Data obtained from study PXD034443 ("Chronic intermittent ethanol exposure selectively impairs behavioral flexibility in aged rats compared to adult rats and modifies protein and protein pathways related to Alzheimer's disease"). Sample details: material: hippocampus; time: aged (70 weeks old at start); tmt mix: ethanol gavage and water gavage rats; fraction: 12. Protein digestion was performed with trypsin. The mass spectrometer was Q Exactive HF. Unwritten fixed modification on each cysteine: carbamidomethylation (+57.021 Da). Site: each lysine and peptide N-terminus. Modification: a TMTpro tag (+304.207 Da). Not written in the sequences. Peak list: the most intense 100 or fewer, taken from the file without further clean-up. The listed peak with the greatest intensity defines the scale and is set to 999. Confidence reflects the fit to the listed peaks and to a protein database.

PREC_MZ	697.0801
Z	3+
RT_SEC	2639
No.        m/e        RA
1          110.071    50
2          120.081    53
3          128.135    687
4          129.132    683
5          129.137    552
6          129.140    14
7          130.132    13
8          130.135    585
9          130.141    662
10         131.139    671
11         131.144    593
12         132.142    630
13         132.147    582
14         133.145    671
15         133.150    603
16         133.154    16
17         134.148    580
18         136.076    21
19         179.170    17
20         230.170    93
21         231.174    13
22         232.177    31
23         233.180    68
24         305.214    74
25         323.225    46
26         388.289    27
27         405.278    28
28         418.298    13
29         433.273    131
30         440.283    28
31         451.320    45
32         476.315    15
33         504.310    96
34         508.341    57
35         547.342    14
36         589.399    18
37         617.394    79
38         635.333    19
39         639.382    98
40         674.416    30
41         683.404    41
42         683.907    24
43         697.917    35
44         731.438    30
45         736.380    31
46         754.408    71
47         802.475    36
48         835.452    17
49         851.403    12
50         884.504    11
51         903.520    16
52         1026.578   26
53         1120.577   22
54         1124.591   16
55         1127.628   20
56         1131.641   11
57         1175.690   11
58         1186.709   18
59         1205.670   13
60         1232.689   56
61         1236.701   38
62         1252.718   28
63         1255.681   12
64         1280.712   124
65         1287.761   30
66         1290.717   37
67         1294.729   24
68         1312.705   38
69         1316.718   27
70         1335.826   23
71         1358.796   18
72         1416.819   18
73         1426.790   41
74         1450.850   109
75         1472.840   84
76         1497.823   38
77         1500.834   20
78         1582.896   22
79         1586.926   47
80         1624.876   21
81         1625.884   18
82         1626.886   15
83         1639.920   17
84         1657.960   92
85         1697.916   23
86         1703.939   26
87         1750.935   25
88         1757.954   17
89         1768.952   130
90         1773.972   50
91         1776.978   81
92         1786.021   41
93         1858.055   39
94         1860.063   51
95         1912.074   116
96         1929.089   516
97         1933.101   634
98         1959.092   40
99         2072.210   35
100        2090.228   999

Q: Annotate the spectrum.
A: tag reporter (128.135); tag reporter (129.132); tag reporter (129.137); tag reporter (129.140); tag reporter (130.132); tag reporter (130.135); tag reporter (130.141); tag reporter (131.139); tag reporter (131.144); tag reporter (132.142); tag reporter (132.147); tag reporter (133.145); tag reporter (133.150); tag reporter (133.154); tag reporter (134.148); tag ion (305.214); a1 (405.278); b1 (433.273); y1 (451.320); a2 (476.315); b2 (504.310); y2 (508.341); a3 (589.399); b3 (617.394); y3 (639.382); b4 (674.416); b5 (731.438); y4 (754.408); b6 (802.475); b7 (903.520); y5 (1186.709); y6 (1287.761); b8 (1335.826); y7 (1358.796); b9 (1450.850); y9 (1472.840); y11-17 (1639.920)

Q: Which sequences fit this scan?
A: QALGGATKDMGK (high, 99%)